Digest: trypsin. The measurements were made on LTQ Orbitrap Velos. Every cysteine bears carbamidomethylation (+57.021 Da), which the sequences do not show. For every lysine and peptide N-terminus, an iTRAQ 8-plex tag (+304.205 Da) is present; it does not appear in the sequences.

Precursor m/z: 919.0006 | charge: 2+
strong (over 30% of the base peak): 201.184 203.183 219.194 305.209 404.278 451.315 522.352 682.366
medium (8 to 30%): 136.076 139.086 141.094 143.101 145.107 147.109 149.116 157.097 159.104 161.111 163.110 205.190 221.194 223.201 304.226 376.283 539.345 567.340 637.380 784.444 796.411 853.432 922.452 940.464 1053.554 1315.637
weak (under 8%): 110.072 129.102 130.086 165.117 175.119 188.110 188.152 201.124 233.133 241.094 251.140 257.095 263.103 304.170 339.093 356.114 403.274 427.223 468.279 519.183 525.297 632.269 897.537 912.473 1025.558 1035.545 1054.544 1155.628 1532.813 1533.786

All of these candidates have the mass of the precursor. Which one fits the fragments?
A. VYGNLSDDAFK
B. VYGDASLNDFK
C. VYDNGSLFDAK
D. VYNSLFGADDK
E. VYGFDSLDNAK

Answer: C
Matched b and y ions by option: 5 for A, 3 for B, 14 for C, 3 for D and 5 for E.

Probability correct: 0.99
Fragment ions:
| m/z | ion |
|---|---|
| 451.315 | y1 |
| 522.352 | y2 |
| 637.380 | y3 |
| 784.444 | y4 |
| 897.537 | y5 |
| 1155.628 | y8 |
| 404.278 | b1 |
| 567.340 | b2 |
| 682.366 | b3 |
| 796.411 | b4 |
| 853.432 | b5 |
| 940.464 | b6 |
| 1053.554 | b7 |
| 1315.637 | b9 |
| 922.452 | b6-H2O |
| 1035.545 | b7-H2O |
| 376.283 | a1 |
| 539.345 | a2 |
| 912.473 | a6 |
| 1025.558 | a7 |
| 201.124 | internal SL |
| 263.103 | internal FD |
| 136.076 | imm. Y |
| 305.209 | cleaved tag |